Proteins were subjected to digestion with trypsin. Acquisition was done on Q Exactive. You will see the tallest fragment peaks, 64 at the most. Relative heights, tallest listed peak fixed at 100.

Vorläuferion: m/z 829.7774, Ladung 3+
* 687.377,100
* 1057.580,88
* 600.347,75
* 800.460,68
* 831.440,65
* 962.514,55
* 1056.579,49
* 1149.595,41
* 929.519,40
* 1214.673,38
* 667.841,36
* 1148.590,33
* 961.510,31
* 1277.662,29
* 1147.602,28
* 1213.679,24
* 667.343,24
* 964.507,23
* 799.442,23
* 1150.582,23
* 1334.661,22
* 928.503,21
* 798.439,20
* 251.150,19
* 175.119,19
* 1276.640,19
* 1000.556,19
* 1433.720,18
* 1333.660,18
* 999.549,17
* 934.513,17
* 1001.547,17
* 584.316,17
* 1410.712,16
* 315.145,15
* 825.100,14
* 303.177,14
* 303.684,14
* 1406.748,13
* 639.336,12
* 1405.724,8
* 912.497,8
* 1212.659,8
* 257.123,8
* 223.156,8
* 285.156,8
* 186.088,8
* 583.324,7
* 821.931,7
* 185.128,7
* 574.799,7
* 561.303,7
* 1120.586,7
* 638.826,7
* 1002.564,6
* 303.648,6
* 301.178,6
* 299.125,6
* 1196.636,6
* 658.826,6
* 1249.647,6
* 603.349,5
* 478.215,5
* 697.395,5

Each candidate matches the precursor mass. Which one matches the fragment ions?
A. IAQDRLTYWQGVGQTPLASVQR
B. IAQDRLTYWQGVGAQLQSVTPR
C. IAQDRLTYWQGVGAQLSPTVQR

IAQDRLTYWQGVGAQLSPTVQR, labeled C. b and y ions with a match: 12 for A, 13 for B and 15 for C.

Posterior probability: 0.99
Peaks accounted for:
y1 175.119
b2 185.128
internal GAQ 257.123
internal QGV 285.156
y2 303.177
y5-NH3 583.324
b5 584.316
y5 600.347
y6 687.377
b6 697.395
b7 798.439
y7 800.460
y8 928.503
b8 961.510
y9 999.549
y9 M+1 1000.556
y10 1056.579
b9 1147.602
b21-NH3^2+ 1148.590
y12 1212.659